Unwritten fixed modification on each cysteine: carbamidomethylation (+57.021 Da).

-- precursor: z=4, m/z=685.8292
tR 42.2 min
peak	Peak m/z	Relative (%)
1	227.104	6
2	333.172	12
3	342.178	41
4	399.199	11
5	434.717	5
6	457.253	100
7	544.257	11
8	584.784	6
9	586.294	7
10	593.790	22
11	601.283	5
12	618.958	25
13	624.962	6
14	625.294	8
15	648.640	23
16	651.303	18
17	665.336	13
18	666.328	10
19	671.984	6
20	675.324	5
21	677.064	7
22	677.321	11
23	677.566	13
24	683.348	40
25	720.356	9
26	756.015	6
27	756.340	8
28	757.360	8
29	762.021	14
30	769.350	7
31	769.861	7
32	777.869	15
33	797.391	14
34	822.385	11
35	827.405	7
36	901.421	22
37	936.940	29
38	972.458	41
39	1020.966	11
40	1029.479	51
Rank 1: ARLGDASDTEAVDGERGTAANPEPANR, probability 0.90
Mass error: +2.5 ppm | Bond coverage: 10 of 26 | From protein: Centrosomal protein of 170 kDa protein B (Cep170b, Q80U49) | Protein positions: 1116-1142 | Observed mass: 2739.288 Da | Residues the ladder does not order: A1-A11, G14-R16, G17-T18, P24-R27
Fragment assignments: {"227.104": "int(PE)", "333.172": "y6-H2O^2", "342.178": "y6^2", "399.199": "y7^2", "434.717": "y8^2", "457.253": "y4", "544.257": "b11^2", "584.784": "b12-H2O^2", "586.294": "y5", "593.790": "b12^2", "601.283": "b18^3", "624.962": "b19^3", "625.294": "b19^3 isotope", "648.640": "b20^3", "651.303": "b13^2", "665.336": "y6-H2O", "666.328": "y6-NH3", "683.348": "y6", "720.356": "y14^2", "762.021": "b23^3", "769.350": "b8-NH3", "777.869": "y15^2", "797.391": "y7", "822.385": "b16^2", "827.405": "y16^2", "901.421": "b18^2", "936.940": "b19^2", "972.458": "b20^2", "1020.966": "b21-NH3^2", "1029.479": "b21^2"}

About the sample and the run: Species: Mus musculus. Sample details: run type: fraction series; strain: C57BL/6; material: cerebellum; extract: synaptosome fraction; treatment: DSSO cross-linking; fraction: SCX fraction 17. The peptides result from digestion with trypsin. Mass spectrometer LTQ Orbitrap Elite, fragmentation CID.